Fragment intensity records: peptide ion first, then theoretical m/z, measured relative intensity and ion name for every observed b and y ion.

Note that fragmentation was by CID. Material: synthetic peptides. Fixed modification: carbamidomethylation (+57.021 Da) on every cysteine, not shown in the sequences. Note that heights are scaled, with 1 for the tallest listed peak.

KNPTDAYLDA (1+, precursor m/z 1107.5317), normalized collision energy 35
(441.246,0.03) b4; (481.229,0.01) y4; (556.273,0.35) b5;
(627.310,0.12) b6; (790.373,0.34) b7; (865.394,0.53) y8;
(903.457,0.64) b8; (979.437,0.12) y9; (1018.484,1.00) b9

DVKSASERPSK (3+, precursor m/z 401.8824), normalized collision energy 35
(147.113,0.05) y1; (215.103,0.07) b2; (244.153,0.07) y4++;
(331.198,0.07) y3; (343.198,0.05) b3; (352.190,0.07) y6++;
(359.174,0.05) b7++; (387.709,0.22) y7++; (430.230,0.02) b4;
(431.225,1.00) y8++; (437.225,0.07) b8++; (485.751,0.05) b9++;
(487.299,0.15) y4; (495.272,0.95) y9++; (501.267,0.05) b5;
(529.267,0.22) b10++; (544.807,0.05) y10++; (703.373,0.05) y6;
(861.442,0.05) y8

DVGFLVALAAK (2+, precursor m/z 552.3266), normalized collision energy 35
(215.103,0.18) b2; (218.150,0.04) y2; (272.124,0.09) b3;
(289.187,0.10) y3; (402.271,0.14) y4; (419.193,0.28) b4;
(445.279,0.03) y9++; (473.308,0.23) y5; (494.813,0.02) y10++;
(532.277,0.25) b5; (572.377,0.43) y6; (631.345,0.15) b6;
(685.461,0.69) y7; (702.382,0.12) b7; (815.466,0.11) b8;
(832.529,0.09) y8; (886.503,0.09) b9; (889.551,1.00) y9;
(957.540,0.05) b10

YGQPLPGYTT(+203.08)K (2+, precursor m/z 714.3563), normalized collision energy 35
(221.092,0.02) b2; (349.151,0.36) b3; (446.203,0.02) b4;
(540.285,0.04) y8++; (552.288,0.03) y3; (559.287,0.35) b5;
(604.314,0.23) y9++; (656.340,0.01) b6; (772.372,0.01) y5;
(869.425,0.50) y6; (876.425,0.38) b8; (977.473,0.01) b9;
(982.509,0.02) y7; (1079.562,1.00) y8; (1207.620,0.04) y9

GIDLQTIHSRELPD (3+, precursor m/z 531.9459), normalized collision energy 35
(171.113,0.02) b2; (231.098,0.03) y2; (286.140,0.02) b3;
(399.224,0.01) b4; (427.212,0.01) y7++; (483.256,0.01) b9++;
(598.307,0.05) y10++; (654.849,0.09) y11++; (682.370,0.16) b12++;
(712.362,1.00) y12++